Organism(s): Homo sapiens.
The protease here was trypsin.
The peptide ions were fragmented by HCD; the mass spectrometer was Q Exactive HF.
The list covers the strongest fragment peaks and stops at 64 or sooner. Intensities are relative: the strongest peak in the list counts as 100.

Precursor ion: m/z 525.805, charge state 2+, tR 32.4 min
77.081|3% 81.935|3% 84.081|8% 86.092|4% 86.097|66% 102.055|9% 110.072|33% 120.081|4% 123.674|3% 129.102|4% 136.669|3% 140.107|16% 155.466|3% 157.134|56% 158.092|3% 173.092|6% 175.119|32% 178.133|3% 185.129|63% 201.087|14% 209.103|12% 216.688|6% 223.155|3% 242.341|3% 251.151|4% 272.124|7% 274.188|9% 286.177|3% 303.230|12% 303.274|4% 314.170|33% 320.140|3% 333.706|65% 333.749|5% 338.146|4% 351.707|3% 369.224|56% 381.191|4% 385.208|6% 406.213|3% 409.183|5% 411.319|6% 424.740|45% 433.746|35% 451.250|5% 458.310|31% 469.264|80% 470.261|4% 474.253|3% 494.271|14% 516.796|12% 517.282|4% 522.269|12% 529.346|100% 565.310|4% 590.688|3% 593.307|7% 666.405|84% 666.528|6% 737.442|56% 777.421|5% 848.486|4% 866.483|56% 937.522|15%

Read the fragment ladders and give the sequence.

The precursor at m/z 525.805, charge 2+, has a neutral mass of 1049.595 Da.

y series | from C-terminus | start H2O + H+ (19.018):
y1 175.119: +156.101 = R
y2 274.188: +99.069 = V
y 458.310: +184.122 = tentatively A + L/I, order unknown
y 529.346: +71.036 = A
y 666.405: +137.059 = H
y 737.442: +71.037 = A
y 866.483: +129.041 = E
y 937.522: +71.039 = A
Subtract the last y ion from the whole peptide (MH+): 113.08 = L/I

The b ladder begins at 1.007 (a proton) and is read from the N-terminus:
b2 185.129: +184.122 = tentatively A + L/I, order unknown
b3 314.170: +129.041 = E
b4 385.208: +71.038 = A
b5 522.269: +137.061 = H
b6 593.307: +71.038 = A
b 777.421: +184.114 = tentatively A + L/I, order unknown
Final b -> MH+ less water: 255.17 = tentatively R + V, order unknown

These singly charged ions give only part of the sequence: LAEAHA{184.114}VR. Any L could be I.

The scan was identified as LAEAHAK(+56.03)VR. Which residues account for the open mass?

K(+56.03) accounts for the 184.114 gap (calc. 184.121).
Peptide mass: 1049.598 Da (calculated).

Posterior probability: 0.90
Fragment annotation: 175.119 is y1; 274.188 is y2; 458.310 is y3; 529.346 is y4; 666.405 is y5; 333.706 is y5²⁺; 737.442 is y6; 369.224 is y6²⁺; 866.483 is y7; 433.746 is y7²⁺; 937.522 is y8; 469.264 is y8²⁺; 185.129 is b2; 314.170 is b3; 385.208 is b4; 522.269 is b5; 593.307 is b6; 777.421 is b7; 158.092 is y1-NH3; 424.740 is y7-H2O²⁺; 157.134 is a2; 286.177 is a3; 494.271 is a5; 565.310 is a6; 516.796 is p-H2O²⁺; 173.092 is int AE-CO; 201.087 is int AE; 209.103 is int AH; 272.124 is int AEA; 338.146 is int EAH; 409.183 is int AEAH; 86.097 is Imm-L/I; 102.055 is Imm-E; 110.072 is Imm-H